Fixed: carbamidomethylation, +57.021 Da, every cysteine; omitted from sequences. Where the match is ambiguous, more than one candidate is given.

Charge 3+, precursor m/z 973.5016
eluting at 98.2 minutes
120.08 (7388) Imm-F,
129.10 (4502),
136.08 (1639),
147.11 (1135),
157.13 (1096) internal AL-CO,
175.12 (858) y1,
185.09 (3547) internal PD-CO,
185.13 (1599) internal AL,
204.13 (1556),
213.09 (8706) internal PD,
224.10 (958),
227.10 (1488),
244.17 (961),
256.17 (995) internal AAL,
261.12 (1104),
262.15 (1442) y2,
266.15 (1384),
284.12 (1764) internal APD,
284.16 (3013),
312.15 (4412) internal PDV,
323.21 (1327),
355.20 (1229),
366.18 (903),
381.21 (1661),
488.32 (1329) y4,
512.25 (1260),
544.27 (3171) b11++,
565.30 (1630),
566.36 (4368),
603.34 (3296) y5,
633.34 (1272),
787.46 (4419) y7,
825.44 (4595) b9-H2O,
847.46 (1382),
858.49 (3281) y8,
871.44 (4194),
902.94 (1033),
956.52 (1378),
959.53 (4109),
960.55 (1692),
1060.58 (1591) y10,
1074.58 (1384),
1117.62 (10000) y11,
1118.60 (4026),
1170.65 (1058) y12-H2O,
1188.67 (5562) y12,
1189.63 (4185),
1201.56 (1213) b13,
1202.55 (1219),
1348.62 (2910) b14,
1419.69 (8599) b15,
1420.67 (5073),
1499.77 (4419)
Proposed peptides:
1) KEGLSTGLGDEGGFAPDVAGTTAALDLISR [90%]
Calculated monoisotopic mass: 2917.4669 Da
Error: +5.5 ppm
Intensity explained: 56%
Bond coverage: 13 of 29
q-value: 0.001
Residues whose order the peaks leave open: K1-E11, P16-V18, A24-L25

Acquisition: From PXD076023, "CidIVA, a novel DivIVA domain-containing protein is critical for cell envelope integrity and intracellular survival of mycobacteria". Sample details: organism: Mycobacterium smegmatis; material: cell lysate immunoprecipitate; treatment: anti-FLAG pull-down; time: 12 h growth. The proteins had been digested by trypsin. The spectra come from orbitrap, and fragmentation was by HCD.